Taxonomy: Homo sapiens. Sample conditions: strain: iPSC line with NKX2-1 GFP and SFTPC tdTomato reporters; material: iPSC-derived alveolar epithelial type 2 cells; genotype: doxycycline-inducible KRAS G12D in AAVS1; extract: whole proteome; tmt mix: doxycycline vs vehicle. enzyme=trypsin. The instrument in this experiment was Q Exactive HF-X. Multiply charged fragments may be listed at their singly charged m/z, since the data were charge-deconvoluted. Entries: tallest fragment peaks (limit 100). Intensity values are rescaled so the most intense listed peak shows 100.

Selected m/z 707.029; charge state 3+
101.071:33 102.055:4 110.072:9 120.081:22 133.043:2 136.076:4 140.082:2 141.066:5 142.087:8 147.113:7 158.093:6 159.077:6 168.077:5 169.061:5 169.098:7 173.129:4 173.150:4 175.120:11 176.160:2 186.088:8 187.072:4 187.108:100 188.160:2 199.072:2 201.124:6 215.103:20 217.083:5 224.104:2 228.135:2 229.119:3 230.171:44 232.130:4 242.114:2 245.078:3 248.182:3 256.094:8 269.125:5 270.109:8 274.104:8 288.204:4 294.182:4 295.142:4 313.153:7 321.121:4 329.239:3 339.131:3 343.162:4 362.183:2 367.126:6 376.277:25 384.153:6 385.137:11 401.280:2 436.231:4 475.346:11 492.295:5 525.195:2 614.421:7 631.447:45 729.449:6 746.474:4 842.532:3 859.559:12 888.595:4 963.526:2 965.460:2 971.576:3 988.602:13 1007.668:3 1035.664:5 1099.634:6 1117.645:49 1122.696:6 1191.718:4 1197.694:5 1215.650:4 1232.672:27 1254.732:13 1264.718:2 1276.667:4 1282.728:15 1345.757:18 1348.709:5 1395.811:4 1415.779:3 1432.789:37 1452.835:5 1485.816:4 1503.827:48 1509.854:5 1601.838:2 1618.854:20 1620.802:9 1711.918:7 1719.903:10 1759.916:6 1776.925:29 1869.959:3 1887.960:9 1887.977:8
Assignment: DVQGTDASLDEELDRVK[+229.1629]
Confidence: 98%
Modifications: a TMT 6/10/11-plex tag on K17 | Organism: Homo sapiens | Order not shown by the fragments: D1-V2
What each peak is: imm Q 101.071; imm E 102.055; internal-GT-H2O 141.066; internal-QG-CO 158.093; internal-GT 159.077; internal-SL-CO 173.129; internal-QG 186.088; internal-DA 187.072; a2 187.108; internal-TD-H2O 199.072; internal-SL 201.124; b2 215.103; internal-TD 217.083; internal-VQ 228.135; internal-LD 229.119; whole tag 230.171; internal-DE 245.078; internal-GTD-H2O 256.094; internal-GTD 274.104; b3 343.162; y1 376.277; y2 475.346; y3-NH3 614.421; y3 631.447; y4-NH3 729.449; y4 746.474; y5-NH3 842.532; y5 859.559; y6-NH3 971.576; y6 988.602; y7-H2O 1099.634; y7 1117.645; y8-NH3 1215.650; y8 1232.672; y9 1345.757; y10 1432.789; y11-H2O 1485.816; y11 1503.827; y12-NH3 1601.838; y12 1618.854; y13 1719.903; y14 1776.925; y15-NH3 1887.960